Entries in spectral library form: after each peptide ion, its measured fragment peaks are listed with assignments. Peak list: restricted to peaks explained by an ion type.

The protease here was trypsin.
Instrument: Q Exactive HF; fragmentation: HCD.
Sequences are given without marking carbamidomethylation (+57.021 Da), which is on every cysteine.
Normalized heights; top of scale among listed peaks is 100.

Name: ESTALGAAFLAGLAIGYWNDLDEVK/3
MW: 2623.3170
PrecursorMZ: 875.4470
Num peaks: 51
102.055 11 a1+
120.080 89 imm F
129.102 36 y1-H2O+
130.086 27 y1-NH3+
136.075 87 imm Y
143.117 20 int(LG-CO)
147.112 48 y1+
155.080 10 int(TA-H2O)
157.133 22 int(AL-CO)
159.091 57 imm W
171.112 14 int(LG)
173.091 16 int(TA)
185.128 22 int(AL)
189.086 9 a2+
199.070 12 b2-H2O+
200.102 12 int(GAA)
201.122 15 int(DL-CO)
217.080 10 b2+
229.117 16 int(DL)
242.149 32 int(ALG)
246.179 18 y2+
261.156 8 int(FL)
300.117 27 b3-H2O+
313.185 13 int(ALGA)
332.195 8 int(AFL)
343.157 11 int(NDL)
357.211 9 y3-H2O+
371.153 37 b4-H2O+
375.223 12 y3+
389.165 9 b4+
416.152 10 int(WND)
484.231 12 b5-H2O+
490.249 22 y4+
603.331 23 y5+
612.295 15 b7-H2O+
630.309 8 b7+
683.333 12 b8-H2O+
718.357 14 y6+
830.403 11 b9-H2O+
832.398 43 y7+
848.409 14 b9+
943.486 12 b10-H2O+
961.504 8 b10+
1018.477 46 y8+
1033.522 7 y19++
1071.541 14 b12-H2O+
1089.556 25 b12+
1181.538 24 y9+
1202.635 8 b13+
1238.561 100 y10+
1351.643 20 y11+
Reliability: 0.99

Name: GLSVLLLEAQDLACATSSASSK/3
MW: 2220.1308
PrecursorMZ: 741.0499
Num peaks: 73
101.071 17 imm Q
102.055 8 imm E
129.102 20 y1-H2O+
130.086 10 y1-NH3+
133.043 40 imm C(cam)
143.118 63 a2+
147.113 18 y1+
155.081 7 int(AT-H2O)
157.133 9 int(LA-CO)
159.112 16 int(SV-CO)
171.113 42 b2+
173.092 8 int(AT)
183.076 14 int(EA-H2O)
185.128 13 int(LA)
187.108 18 int(SV)
199.180 29 int(LL-CO)
200.103 22 int(AQ)
201.087 8 int(EA)
201.123 20 int(LS)
204.080 23 int(AC-CO)
213.159 9 int(VL)
215.138 14 int(LE-CO)
227.175 37 int(LL)
229.118 16 int(DL)
232.075 25 int(AC)
234.144 24 y2+
240.134 55 b3-H2O+
243.133 24 int(LE)
244.093 17 int(QD)
258.144 33 b3+
282.180 18 int(LSV-H2O)
300.155 11 int(DLA)
300.191 17 int(LSV)
311.135 17 int(EAQ-H2O)
314.171 14 int(LEA)
315.130 34 int(AQD)
321.176 37 y3+
329.145 12 int(EAQ)
329.216 8 a4+
339.202 67 b4-H2O+
356.218 10 int(LLE)
357.175 7 int(QDL)
357.213 24 b4+
392.214 21 y4+
427.254 7 int(LLEA)
428.212 9 int(AQDL)
440.695 11 y9-H2O++
442.301 14 a5+
444.171 15 int(EAQD)
449.700 14 y9++
452.286 45 b5-H2O+
470.298 27 b5+
479.245 31 y5+
555.387 9 a6+
565.370 29 b6-H2O+
566.279 52 y6+
583.382 20 b6+
649.314 7 y7-H2O+
654.296 6 y13-H2O++
667.325 83 y7+
678.458 7 b7-H2O+
696.464 10 b7+
720.350 11 y8-H2O+
738.361 76 y8+
880.376 11 y9-H2O+
896.546 7 b9+
898.392 100 y9+
951.411 8 y10-H2O+
969.426 70 y10+
1082.507 14 y11+
1139.633 10 b11+
1197.541 22 y12+
1396.632 7 y14+
Reliability: 0.99

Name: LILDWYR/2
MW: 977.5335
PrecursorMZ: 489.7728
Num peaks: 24
112.087 2 imm R-NH3
136.075 7 imm Y
157.108 1 y1-H2O+
158.092 5 y1-NH3+
159.091 18 imm W
175.118 26 y1+
199.180 100 a2+
201.123 3 int(LD-CO)
227.174 23 b2+
229.117 3 int(LD)
274.118 2 int(DW-CO)
302.113 3 int(DW)
321.154 10 y2-NH3+
338.181 5 y2+
342.201 1 int(ILD)
350.149 1 int(WY)
415.195 4 int(LDW)
507.229 4 y3-NH3+
524.259 50 y3+
622.259 3 y4-NH3+
639.285 23 y4+
735.347 3 y5-NH3+
752.369 73 y5+
865.454 10 y6+
Reliability: 0.99

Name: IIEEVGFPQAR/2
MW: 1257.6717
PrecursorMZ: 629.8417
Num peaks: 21
101.071 30 imm Q
102.055 19 imm E
120.080 50 imm F
158.092 8 y1-NH3+
175.118 47 y1+
199.180 100 a2+
227.174 43 b2+
340.149 6 int(EEV-H2O)
356.221 10 b3+
357.185 6 y3-NH3+
358.159 7 int(EEV)
372.172 11 int(IEE)
454.238 14 y4-NH3+
471.268 38 y4+
485.259 11 b4+
618.334 10 y5+
675.355 66 y6+
774.423 31 y7+
903.464 27 y8+
1014.494 8 y9-H2O+
1032.507 52 y9+
Reliability: 0.99